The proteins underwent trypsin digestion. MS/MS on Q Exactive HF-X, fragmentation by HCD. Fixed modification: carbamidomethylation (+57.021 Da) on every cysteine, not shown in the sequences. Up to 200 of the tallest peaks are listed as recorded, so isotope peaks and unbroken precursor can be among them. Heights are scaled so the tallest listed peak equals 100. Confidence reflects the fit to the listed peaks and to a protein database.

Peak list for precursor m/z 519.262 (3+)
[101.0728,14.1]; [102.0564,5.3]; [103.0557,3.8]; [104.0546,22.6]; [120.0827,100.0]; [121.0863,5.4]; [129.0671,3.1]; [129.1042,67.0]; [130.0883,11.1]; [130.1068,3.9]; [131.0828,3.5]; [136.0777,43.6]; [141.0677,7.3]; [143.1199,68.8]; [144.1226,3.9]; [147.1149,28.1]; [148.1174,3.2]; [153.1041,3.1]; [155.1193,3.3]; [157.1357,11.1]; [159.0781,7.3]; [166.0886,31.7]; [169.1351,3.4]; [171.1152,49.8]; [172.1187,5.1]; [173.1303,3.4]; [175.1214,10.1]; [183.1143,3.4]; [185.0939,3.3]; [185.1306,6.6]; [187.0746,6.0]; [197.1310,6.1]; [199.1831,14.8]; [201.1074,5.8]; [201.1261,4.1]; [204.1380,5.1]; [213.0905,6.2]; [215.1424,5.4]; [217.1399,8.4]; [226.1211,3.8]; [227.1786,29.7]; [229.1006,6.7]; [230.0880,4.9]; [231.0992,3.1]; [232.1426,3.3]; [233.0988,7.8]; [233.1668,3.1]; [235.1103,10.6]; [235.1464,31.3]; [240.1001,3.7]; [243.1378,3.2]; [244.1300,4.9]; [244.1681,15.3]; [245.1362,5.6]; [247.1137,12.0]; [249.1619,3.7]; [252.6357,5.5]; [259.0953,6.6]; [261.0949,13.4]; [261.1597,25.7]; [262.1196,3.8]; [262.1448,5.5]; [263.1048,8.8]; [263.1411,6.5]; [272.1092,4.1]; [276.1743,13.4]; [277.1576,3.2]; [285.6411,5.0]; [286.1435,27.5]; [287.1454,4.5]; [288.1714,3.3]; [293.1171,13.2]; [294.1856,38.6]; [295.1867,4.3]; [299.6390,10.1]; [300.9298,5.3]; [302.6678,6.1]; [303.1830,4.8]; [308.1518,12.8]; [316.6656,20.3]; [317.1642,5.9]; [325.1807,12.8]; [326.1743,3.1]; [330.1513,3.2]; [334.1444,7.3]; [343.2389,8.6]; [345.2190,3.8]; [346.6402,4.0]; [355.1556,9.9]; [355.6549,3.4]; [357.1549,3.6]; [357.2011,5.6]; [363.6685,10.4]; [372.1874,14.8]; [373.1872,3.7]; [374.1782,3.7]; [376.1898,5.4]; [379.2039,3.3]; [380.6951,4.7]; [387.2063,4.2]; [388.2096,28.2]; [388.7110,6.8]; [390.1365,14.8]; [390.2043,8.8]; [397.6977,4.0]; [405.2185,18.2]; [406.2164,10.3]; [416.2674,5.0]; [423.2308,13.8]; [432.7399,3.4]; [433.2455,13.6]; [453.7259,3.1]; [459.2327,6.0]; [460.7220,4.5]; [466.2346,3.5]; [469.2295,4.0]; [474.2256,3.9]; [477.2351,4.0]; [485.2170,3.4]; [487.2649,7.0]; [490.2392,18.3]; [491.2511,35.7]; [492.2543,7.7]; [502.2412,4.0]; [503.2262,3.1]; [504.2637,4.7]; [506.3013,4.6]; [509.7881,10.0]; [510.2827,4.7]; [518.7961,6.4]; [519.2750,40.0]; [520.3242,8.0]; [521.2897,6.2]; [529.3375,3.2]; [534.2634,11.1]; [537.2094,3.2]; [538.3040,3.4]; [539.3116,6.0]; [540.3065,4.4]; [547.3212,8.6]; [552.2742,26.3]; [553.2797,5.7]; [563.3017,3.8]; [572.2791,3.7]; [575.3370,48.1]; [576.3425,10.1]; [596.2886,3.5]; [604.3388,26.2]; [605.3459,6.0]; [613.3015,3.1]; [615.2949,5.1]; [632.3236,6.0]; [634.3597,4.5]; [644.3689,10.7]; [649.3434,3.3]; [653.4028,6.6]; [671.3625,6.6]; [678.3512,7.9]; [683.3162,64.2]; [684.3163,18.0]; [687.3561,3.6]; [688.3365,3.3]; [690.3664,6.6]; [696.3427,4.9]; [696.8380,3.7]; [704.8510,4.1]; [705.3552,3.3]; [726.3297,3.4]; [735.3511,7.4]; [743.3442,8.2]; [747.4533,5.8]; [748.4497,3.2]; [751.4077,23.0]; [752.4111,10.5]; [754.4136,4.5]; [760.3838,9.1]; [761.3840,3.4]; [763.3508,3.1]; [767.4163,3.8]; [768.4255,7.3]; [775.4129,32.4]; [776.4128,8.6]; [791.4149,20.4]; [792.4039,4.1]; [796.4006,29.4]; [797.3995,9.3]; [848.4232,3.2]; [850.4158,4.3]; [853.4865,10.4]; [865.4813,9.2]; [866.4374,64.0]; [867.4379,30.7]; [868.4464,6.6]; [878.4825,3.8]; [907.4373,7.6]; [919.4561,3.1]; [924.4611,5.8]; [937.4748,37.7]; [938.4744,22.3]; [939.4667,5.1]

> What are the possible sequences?
#1 FKNNQQIMEEFK | 90%

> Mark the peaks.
[(101.0728, "immonium Q"), (102.0564, "immonium E"), (104.0546, "immonium M"), (120.0827, "immonium F"), (121.0863, "immonium F 13C"), (129.1042, "y1-H2O+"), (130.0883, "y1-NH3+"), (130.1068, "y1-H2O+ 13C"), (147.1149, "y1+"), (148.1174, "y1+ 13C"), (252.6357, "b4++"), (276.1743, "b2+"), (277.1576, "y2-NH3+"), (294.1856, "y2+"), (295.1867, "y2+ 13C"), (308.1518, "b5-NH3++"), (316.6656, "b5++"), (317.1642, "b5++ 13C"), (357.1549, "internal-NNQ"), (374.1782, "internal-IME"), (380.6951, "b6++"), (390.1365, "internal-MEE"), (405.2185, "y3-H2O+"), (423.2308, "y3+"), (453.7259, "y7-H2O++"), (485.2170, "internal-NNQQ"), (502.2412, "internal-QIME"), (503.2262, "internal-IMEE"), (504.2637, "b4+"), (534.2634, "y4-H2O+"), (537.2094, "internal-MEEF"), (552.2742, "y4+"), (553.2797, "y4+ 13C"), (615.2949, "b5-NH3+"), (632.3236, "b5+"), (683.3162, "y5+"), (684.3163, "y5+ 13C"), (704.8510, "y11++"), (705.3552, "y11++ 13C"), (760.3838, "b6+"), (761.3840, "b6+ 13C"), (796.4006, "y6+"), (797.3995, "y6+ 13C"), (907.4373, "y7-NH3+"), (924.4611, "y7+")]
Likely co-fragmented peptide: VADFLTENK, charge 2, m/z 518.78; its peaks: b2+ 171.1152, y2+ 261.1597, b3+ 286.1435, y3+ 390.2043, y4+ 491.2511, y5+ 604.3388, y6+ 751.4077, y7+ 866.4374, y8+ 937.4748